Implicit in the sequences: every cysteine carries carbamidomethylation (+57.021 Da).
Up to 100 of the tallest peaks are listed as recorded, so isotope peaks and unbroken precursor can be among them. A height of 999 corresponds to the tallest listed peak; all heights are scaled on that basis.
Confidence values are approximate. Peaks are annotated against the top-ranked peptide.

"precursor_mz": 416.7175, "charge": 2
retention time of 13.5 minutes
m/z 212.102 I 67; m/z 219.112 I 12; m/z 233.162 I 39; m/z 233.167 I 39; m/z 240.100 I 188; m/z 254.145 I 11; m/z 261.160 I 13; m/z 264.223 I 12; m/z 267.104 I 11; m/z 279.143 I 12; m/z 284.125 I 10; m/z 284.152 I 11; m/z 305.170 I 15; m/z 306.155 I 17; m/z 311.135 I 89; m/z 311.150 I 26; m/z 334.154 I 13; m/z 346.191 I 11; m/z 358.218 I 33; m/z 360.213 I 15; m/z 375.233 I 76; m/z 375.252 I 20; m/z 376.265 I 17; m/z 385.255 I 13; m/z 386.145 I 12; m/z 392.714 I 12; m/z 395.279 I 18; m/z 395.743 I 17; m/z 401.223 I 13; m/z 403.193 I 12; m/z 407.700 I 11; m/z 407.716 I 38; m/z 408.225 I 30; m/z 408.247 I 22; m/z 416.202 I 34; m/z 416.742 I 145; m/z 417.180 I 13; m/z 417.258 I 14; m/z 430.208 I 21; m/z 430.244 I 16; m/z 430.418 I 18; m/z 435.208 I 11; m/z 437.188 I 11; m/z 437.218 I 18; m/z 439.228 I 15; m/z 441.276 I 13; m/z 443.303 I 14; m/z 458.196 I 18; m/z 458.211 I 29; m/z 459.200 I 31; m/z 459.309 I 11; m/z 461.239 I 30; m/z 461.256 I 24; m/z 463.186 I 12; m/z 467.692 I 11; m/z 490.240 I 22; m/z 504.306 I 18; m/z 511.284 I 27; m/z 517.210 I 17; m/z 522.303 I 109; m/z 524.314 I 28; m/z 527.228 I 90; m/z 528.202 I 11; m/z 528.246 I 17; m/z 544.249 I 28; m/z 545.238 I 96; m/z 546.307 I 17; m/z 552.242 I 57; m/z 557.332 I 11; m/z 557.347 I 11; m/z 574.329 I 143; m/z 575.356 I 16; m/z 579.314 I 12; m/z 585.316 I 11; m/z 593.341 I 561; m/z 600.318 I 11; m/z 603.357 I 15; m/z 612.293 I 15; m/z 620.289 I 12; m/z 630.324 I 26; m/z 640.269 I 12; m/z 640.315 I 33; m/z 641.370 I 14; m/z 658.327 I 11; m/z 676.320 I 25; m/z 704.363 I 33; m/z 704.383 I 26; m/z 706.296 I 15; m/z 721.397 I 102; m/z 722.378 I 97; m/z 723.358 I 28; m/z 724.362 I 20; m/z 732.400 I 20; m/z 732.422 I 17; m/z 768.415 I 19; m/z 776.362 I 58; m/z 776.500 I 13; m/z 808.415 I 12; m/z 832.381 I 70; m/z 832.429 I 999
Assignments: 375.23 (y3 +SIR); 522.30 (y4 +F); 593.34 (y5 +A); 704.36 (y6 +E(-18.01)); 240.10 (b2 +QE(-18.01)); 311.14 (b3 +A); 458.20 (b4 +F); 545.24 (b5 +S); 658.33 (b6 +I); 527.23 (b5-H2O); 528.20 (b5-NH3); 640.32 (b6-H2O); 212.10 (a2); 430.21 (a4); 630.32 (a6); 407.72 (prec-H2O++); 832.43 (prec); 417.18 (internal E(-18.01)AFS)
Call: QE(-18.01)AFSIR (more likely than not, 65%) / something unlisted (less likely, 35%)
Measured neutral mass: 831.420 Da

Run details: Digestion was done with trypsin. Which instrument and fragmentation? autoflex and CID.